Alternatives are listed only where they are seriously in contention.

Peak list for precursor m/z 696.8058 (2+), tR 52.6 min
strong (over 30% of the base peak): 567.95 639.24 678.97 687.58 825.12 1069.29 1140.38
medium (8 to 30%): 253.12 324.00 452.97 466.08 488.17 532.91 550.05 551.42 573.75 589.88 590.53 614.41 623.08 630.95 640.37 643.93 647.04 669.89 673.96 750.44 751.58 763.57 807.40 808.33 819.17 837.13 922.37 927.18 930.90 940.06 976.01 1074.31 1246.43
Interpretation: DHAEDPFDAFTK
Reliability: very strong, 99%
Not ruled out: none in contention
PTMs: none
Formula: C62H85N15O22
Monoisotopic mass: 1391.5994 Da
Mass error: -1.7 ppm
Share of listed intensity explained: 55%
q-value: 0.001
Stretches of unproven order: P6-D8, A9-T11
Labelled peaks:
324.00	b_3
452.97	b_4
466.08	y_4
550.05	b_5-H2O
567.95	b_5
639.24	y_11^2+
647.04	b_6-H2O
687.58	precursor-H2O^2+
825.12	y_7
927.18	b_8
1069.29	y_9
1140.38	y_10
1246.43	b_11

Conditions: The enzyme used for digestion was trypsin. Acquired on Orbitrap Fusion Lumos with CID. Fragment masses are of low resolution, good to about 0.5 m/z.